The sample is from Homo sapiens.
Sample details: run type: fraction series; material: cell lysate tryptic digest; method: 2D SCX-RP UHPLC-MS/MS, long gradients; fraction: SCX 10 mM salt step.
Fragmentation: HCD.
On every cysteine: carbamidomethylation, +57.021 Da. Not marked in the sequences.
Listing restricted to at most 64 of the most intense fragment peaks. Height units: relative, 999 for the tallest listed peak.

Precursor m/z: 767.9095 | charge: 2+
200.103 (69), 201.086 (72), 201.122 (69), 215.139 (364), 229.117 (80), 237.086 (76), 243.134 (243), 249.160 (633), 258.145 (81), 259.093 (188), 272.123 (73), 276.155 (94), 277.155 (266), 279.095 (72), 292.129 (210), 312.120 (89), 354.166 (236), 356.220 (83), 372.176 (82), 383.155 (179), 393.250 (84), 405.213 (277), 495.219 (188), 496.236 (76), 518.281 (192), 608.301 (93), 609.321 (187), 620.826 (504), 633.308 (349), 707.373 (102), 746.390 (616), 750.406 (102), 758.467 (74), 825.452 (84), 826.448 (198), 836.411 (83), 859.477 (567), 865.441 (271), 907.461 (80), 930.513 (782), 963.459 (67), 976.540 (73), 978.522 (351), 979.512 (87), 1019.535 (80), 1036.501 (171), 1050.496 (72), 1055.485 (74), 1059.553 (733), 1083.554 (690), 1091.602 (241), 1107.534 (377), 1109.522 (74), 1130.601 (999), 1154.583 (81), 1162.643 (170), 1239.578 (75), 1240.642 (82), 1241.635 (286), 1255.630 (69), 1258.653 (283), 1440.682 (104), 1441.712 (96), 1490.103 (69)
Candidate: LYQAEALLDEIEK - near certain
Modified residues: none | Mass error: +7.7 ppm | Matched intensity: 61% | Bond coverage: 9 of 12 | Protein: Utrophin (UTRN, P46939) | Location: 1668-1680 | Taxon: Homo sapiens | Neutral mass: 1533.804 Da | Order not shown by the fragments: L1-Y2, E10-I11, E12-K13
Peak annotations:
1130.60  y10
930.51  y8
1059.55  y9
249.16  a2
746.39  y6
859.48  y7
620.83  y11-H2O 2+
215.14  int(EI-CO)
633.31  y5
1241.64  b11-H2O
1258.65  y11
405.21  b3
277.16  b2
243.13  int(EI)
354.17  int(EIE-H2O)
292.13  int(YQ)
518.28  y4
276.16  y2
372.18  int(EIE)
1240.64  y11-H2O
258.15  y2-H2O
229.12  int(LD)
272.12  int(AEA)
201.09  int(AE)
201.12  int(LD-CO)
200.10  int(QA)